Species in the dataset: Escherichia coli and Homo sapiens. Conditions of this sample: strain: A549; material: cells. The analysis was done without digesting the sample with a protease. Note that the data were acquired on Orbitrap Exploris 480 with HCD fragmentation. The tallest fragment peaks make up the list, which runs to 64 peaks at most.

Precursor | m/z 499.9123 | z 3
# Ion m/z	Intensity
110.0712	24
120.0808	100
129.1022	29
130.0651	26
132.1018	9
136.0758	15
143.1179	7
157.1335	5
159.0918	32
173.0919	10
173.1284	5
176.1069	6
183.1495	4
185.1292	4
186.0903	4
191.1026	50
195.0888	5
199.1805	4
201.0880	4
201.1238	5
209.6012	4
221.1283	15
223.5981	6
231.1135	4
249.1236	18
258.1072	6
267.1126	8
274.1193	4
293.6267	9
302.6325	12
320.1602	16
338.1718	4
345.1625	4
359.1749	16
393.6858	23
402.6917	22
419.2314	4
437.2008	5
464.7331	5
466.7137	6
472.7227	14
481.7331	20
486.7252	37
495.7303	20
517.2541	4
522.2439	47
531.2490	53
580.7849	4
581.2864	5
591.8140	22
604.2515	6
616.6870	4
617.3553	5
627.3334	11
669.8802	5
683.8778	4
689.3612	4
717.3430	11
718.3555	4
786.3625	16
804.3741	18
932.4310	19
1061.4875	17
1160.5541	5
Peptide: HGGGHSALSWAVFTA
Posterior probability: 99%
Modified residues: none
Elemental formula: C68H96N20O19
Matched intensity: 72%
From protein: Protein phosphatase methylesterase 1 (PPME1, Q9Y570)
Protein's organism: Homo sapiens
Assigned peaks: 110.0712: imm H; 120.0808: imm F; 157.1335: int. AL-CO; 159.0918: imm W; 173.0919: y2-H2O; 173.1284: int. LS-CO; 185.1292: int. AL; 191.1026: y2; 195.0888: b2; 201.1238: int. LS; 221.1283: int. FT-CO; 223.5981: b5²⁺; 231.1135: int. FT-H2O; 249.1236: int. FT; 258.1072: b6-H2O²⁺; 267.1126: b6²⁺; 274.1193: int. SW; 293.6267: b7-H2O²⁺; 302.6325: b7²⁺; 320.1602: y3-H2O; 338.1718: y3; 359.1749: b8²⁺; 393.6858: b9-H2O²⁺; 402.6917: b9²⁺; 419.2314: y4-H2O; 486.7252: b10-H2O²⁺; 495.7303: b10²⁺; 522.2439: b11-H2O²⁺; 531.2490: b11²⁺; 580.7849: b12²⁺; 581.2864: b12²⁺ M+1; 604.2515: b7; 717.3430: b8; 786.3625: b9-H2O; 804.3741: b9; 1061.4875: b11; 1160.5541: b12